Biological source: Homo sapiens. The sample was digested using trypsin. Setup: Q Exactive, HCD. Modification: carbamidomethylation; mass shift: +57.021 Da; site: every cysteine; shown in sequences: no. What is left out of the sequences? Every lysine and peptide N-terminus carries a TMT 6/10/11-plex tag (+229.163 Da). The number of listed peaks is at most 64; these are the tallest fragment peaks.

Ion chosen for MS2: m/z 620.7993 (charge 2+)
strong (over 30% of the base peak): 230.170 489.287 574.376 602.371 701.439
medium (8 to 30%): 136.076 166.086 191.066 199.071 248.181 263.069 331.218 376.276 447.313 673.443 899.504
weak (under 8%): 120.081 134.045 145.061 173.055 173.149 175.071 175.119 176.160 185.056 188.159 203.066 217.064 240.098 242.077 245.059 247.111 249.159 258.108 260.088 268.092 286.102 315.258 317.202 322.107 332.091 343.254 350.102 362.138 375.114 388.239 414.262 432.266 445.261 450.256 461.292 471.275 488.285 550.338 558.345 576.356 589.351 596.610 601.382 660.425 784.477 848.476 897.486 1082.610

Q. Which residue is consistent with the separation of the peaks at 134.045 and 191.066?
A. Observed difference: 57.021. Matching residue: glycine (G). Residue mass: 57.021.

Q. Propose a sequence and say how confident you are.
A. TTGIVM[+15.9949]DSGD
Reliability: near certain

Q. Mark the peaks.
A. 134.045 y1; 191.066 y2; 331.218 b1; 432.266 b2; 489.287 b3; 602.371 b4; 701.439 b5; 848.476 b6; 173.055 y2-H2O; 260.088 y3-H2O; 375.114 y4-H2O; 471.275 b3-H2O; 784.477 b6-CH4SO; 899.504 b7-CH4SO; 461.292 a3; 574.376 a4; 673.443 a5; 145.061 int(SG); 175.071 int(DS-CO); 185.056 int(DS-H2O); 203.066 int(DS); 247.111 int(VM[+15.9949]); 263.069 int(M[+15.9949]D); 332.091 int(M[+15.9949]DS-H2O); 350.102 int(M[+15.9949]DS); 362.138 int(VM[+15.9949]D); 230.170 cleaved tag